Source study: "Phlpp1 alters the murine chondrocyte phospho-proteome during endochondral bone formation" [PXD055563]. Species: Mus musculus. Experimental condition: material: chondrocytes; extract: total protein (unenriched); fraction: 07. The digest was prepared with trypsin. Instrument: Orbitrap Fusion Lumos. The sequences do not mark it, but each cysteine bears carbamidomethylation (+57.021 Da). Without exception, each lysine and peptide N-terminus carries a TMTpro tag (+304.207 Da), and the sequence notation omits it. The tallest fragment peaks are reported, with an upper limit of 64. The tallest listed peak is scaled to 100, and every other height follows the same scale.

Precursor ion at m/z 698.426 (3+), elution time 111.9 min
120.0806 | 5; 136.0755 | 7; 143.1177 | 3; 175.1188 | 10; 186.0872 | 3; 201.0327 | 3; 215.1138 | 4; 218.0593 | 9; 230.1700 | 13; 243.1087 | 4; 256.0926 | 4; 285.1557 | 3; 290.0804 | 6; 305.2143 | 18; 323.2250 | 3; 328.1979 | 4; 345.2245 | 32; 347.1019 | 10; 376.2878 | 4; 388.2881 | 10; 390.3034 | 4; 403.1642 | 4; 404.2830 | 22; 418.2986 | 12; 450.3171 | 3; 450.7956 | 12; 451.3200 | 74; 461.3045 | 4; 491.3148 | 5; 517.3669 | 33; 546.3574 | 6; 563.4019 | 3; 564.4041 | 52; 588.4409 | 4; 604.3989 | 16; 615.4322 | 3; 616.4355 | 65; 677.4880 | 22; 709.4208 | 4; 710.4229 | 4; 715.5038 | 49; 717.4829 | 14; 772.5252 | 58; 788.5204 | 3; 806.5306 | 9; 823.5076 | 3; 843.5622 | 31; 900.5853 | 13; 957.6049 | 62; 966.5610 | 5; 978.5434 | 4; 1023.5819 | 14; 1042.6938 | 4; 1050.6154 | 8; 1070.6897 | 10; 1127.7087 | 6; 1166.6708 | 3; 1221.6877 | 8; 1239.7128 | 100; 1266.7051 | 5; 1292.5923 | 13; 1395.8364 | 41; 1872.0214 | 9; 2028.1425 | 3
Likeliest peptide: VLVVGAGGIGCELLK (99%)
Molecular formula: C82[13C]14H167N19[15N]4O25S | Cleavages seen: 14 of 14 | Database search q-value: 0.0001 | Protein's organism: Mus musculus
Annotated peaks: 186.0872 [internal-GAG], 218.0593 [internal-GC], 243.1087 [internal-GAGG], 285.1557 [internal-VGAG], 290.0804 [internal-CE], 305.2143 [tag ion], 347.1019 [internal-GCE], 376.2878 [a1], 403.1642 [internal-CEL], 404.2830 [b1], 451.3200 [y1], 517.3669 [b2], 564.4041 [y2], 588.4409 [a3], 616.4355 [b3], 677.4880 [y3], 715.5038 [b4], 772.5252 [b5], 788.5204 [y4-H2O], 806.5306 [y4], 843.5622 [b6], 900.5853 [b7], 957.6049 [b8], 966.5610 [y5], 1023.5819 [y6], 1042.6938 [a9], 1070.6897 [b9], 1127.7087 [b10]